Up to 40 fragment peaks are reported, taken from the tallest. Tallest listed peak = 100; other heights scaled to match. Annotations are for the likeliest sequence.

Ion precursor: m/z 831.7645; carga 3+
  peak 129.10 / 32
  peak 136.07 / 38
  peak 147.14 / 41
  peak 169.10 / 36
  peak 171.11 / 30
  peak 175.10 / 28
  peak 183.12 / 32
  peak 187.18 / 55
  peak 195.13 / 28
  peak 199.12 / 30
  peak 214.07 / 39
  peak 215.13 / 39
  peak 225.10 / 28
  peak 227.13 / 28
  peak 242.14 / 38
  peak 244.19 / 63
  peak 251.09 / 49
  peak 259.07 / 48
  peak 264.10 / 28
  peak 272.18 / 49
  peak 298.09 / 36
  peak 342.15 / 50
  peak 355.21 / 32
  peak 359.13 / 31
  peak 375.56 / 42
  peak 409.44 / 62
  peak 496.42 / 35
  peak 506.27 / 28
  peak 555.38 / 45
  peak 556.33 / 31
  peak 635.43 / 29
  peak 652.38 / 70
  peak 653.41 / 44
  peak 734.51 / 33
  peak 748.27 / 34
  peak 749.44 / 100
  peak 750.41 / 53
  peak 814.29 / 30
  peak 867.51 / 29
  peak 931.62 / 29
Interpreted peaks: -
Sequence: none found

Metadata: This one is from Mus musculus. The instrument was Orbitrap Fusion Lumos. Fragment m/z values are accurate only to about 0.5.